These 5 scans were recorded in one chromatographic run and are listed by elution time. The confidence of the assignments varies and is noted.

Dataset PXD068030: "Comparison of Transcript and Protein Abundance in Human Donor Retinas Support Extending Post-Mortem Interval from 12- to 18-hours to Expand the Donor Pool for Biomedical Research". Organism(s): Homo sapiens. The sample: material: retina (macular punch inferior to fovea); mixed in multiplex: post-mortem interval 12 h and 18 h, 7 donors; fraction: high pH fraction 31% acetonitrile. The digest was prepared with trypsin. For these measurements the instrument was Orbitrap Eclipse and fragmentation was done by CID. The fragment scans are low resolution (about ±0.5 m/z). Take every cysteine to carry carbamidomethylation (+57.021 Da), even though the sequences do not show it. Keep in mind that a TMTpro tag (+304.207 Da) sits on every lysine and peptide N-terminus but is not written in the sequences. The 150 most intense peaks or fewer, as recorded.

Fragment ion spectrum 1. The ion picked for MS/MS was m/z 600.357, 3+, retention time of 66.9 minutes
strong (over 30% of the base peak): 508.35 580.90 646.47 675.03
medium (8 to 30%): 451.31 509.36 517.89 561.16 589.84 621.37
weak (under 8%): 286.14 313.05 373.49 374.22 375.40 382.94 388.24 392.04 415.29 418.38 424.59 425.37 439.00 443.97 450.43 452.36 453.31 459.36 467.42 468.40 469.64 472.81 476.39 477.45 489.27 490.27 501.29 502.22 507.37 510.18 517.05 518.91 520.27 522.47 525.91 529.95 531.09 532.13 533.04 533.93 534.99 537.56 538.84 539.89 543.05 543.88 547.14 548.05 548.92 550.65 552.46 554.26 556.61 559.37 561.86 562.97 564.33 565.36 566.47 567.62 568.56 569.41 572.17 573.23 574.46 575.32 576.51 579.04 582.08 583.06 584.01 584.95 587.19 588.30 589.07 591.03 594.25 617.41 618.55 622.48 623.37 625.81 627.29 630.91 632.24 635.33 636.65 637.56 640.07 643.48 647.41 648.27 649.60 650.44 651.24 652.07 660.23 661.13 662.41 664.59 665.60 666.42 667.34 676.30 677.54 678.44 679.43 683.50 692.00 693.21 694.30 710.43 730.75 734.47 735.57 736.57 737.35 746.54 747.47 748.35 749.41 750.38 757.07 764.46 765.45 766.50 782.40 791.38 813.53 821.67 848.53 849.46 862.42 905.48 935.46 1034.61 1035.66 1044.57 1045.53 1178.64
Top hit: TLMVVGESGLGK
Confidence: confident, 99%
Fragment assignments: 451.31 is y1, 452.36 is y1+i, 490.27 is y2-H2O, 501.29 is b2-H2O, 502.22 is b2-H2O+i, 508.35 is y2, 509.36 is y2+i, 517.89 is b7²⁺, 552.46 is b8-H2O²⁺, 561.16 is b8²⁺, 566.47 is y9-H2O²⁺, 580.90 is b9-H2O²⁺, 589.84 is b9²⁺, 621.37 is y3, 622.48 is y3+i, 646.47 is b10²⁺, 675.03 is b11²⁺, 678.44 is y4, 679.43 is y4+i, 749.41 is b4, 750.38 is b4+i, 765.45 is y5, 766.50 is y5+i, 848.53 is b5, 849.46 is b5+i, 1034.61 is b7, 1035.66 is b7+i

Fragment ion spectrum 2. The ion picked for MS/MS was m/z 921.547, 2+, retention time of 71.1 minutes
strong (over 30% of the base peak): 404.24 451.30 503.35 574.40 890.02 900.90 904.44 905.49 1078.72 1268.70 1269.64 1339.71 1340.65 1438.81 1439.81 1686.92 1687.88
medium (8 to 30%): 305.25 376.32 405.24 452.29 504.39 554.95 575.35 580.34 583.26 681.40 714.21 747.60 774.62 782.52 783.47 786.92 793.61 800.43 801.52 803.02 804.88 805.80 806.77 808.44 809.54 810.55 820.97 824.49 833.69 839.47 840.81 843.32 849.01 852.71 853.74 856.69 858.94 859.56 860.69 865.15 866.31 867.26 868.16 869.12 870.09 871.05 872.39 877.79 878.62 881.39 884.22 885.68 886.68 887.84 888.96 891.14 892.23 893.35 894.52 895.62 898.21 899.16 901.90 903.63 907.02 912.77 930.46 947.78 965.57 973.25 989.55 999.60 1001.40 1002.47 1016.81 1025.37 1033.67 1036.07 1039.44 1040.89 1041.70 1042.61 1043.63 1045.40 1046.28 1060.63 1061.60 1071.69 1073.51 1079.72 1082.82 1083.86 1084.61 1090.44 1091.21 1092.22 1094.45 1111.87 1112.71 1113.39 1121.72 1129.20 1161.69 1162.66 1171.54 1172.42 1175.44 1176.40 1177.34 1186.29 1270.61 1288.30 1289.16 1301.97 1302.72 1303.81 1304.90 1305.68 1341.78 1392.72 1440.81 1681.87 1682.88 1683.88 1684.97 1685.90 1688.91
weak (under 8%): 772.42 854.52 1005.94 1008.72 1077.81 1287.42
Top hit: VVAPELFTTEK
Confidence: confident, 98%
Fragment assignments: 376.32 is a1, 404.24 is b1, 405.24 is b1+i, 451.30 is y1, 452.29 is y1+i, 503.35 is b2, 504.39 is b2+i, 574.40 is b3, 575.35 is b3+i, 580.34 is y2, 681.40 is y3, 772.42 is a5, 782.52 is y4 or b5-H2O, 800.43 is b5, 801.52 is b5+i, 912.77 is parent-H2O²⁺, 1042.61 is y6, 1043.63 is y6+i, 1060.63 is b7, 1161.69 is b8, 1162.66 is b8+i, 1268.70 is y8, 1269.64 is y8+i, 1339.71 is y9, 1340.65 is y9+i, 1438.81 is y10

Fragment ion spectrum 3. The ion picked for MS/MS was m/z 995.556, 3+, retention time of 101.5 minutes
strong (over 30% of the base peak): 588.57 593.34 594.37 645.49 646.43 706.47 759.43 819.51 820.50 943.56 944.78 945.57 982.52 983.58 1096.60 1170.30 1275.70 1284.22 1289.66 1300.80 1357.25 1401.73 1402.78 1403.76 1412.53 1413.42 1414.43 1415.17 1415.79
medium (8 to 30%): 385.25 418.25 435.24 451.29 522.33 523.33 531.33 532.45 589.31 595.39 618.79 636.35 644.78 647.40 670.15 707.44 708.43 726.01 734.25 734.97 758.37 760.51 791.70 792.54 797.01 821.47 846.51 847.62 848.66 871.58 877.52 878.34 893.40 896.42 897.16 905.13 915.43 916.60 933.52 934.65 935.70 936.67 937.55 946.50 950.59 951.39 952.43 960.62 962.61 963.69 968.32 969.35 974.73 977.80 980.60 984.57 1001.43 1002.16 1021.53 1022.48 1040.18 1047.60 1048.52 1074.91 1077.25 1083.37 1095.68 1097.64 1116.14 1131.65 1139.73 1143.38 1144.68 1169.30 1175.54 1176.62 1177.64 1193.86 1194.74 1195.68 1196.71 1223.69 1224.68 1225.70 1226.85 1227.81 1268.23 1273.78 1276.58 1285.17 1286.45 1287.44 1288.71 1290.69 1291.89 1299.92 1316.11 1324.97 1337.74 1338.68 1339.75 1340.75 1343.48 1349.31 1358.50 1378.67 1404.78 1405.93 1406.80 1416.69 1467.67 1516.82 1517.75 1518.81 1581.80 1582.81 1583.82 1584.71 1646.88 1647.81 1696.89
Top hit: LLDLSSNQLIDEN(+0.98)QLYLIAHLPR isolated at M+1
Confidence: possible, 60%
Alternative assignments: LLDLSSNQLIDENQ(+0.98)LYLIAHLPR isolated at M+1 - unlikely, 25%
Fragment assignments for the leading candidate: 385.25 is y3, 418.25 is b1, 522.33 is y4, 531.33 is b2, 593.34 is y5, 646.43 is b3, 647.40 is b3+i, 670.15 is y11²⁺, 706.47 is y6, 819.51 is y7, 846.51 is b5, 905.13 is y15²⁺, 933.52 is b6, 934.65 is b6+i, 944.78 is b14²⁺, 982.52 is y8, 1047.60 is b7, 1048.52 is b7+i, 1095.68 is y9, 1139.73 is b17²⁺, 1223.69 is y10, 1288.71 is b9, 1338.68 is y11, 1339.75 is y11+i, 1401.73 is b10, 1516.82 is b11, 1582.81 is y13, 1583.82 is y13+i

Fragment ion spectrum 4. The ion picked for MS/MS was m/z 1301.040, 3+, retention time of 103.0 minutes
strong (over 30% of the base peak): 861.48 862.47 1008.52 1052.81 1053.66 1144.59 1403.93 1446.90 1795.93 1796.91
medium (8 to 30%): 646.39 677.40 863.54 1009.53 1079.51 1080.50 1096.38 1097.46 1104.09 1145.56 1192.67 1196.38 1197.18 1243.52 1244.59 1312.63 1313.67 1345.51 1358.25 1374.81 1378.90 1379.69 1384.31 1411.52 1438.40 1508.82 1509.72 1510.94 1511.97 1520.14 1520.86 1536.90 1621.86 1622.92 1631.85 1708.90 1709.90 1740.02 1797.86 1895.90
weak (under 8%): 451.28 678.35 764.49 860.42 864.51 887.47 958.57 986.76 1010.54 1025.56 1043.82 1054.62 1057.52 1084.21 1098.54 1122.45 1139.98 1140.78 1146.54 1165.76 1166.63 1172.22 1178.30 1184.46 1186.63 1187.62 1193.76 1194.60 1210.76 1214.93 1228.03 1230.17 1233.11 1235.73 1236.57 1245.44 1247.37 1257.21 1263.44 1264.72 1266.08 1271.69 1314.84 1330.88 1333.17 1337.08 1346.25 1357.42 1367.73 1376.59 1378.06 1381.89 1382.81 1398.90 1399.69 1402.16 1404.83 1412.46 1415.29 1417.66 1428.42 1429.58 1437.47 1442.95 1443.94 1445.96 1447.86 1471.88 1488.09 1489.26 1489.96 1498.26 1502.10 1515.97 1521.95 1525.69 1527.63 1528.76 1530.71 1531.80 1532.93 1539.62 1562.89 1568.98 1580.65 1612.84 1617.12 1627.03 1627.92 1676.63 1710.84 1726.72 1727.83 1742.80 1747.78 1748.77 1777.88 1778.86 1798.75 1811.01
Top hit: ILDPNTGEPAPVLSSPPPADVSTFLAFPSPEK isolated at M+2
Confidence: probable, 95%
Fragment assignments: 451.28 is y1, 646.39 is b3, 677.40 is y3, 678.35 is y3+i, 861.48 is y5, 862.47 is y5+i, 958.57 is b6, 1008.52 is y6, 1009.53 is y6+i, 1052.81 is y17²⁺, 1079.51 is y7 or b19²⁺, 1096.38 is y18²⁺, 1144.59 is b8, 1145.56 is b8+i, 1192.67 is y8, 1193.76 is y8+i, 1196.38 is y20²⁺, 1312.63 is b10, 1313.67 is b10+i, 1508.82 is b12, 1509.72 is y11-H2O, 1510.94 is b27-H2O²⁺, 1520.14 is b27²⁺, 1621.86 is b13, 1622.92 is b13+i, 1708.90 is b14, 1795.93 is b15, 1796.91 is b15+i

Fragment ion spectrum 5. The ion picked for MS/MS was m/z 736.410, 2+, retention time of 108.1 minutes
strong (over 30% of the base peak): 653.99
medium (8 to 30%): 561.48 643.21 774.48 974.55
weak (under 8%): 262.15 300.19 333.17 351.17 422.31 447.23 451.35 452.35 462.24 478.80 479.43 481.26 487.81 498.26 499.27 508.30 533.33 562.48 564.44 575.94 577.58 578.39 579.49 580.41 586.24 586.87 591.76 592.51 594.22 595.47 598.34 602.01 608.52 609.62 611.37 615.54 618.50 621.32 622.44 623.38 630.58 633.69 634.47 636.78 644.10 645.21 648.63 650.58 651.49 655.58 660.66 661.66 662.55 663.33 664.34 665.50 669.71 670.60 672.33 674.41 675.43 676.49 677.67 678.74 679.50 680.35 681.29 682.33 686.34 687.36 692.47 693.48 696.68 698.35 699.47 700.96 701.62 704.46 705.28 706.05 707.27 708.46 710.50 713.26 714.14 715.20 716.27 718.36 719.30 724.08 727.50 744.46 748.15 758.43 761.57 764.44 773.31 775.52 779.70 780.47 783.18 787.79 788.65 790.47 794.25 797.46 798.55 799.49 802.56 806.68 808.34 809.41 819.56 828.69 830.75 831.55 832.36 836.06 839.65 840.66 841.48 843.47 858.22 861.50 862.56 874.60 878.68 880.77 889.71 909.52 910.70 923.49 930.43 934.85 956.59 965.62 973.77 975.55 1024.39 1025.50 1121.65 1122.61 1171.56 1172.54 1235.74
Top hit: QEIVSLFNAF
Confidence: probable, 85%
Fragment assignments: 498.26 is y4, 499.27 is y4+i, 675.43 is b3, 676.49 is b3+i, 681.29 is y6-NH3, 682.33 is y6-NH3+i, 698.35 is y6, 699.47 is y6+i, 774.48 is b4, 775.52 is b4+i, 861.50 is b5, 862.56 is b5+i, 974.55 is b6, 975.55 is b6+i, 1121.65 is b7, 1122.61 is b7+i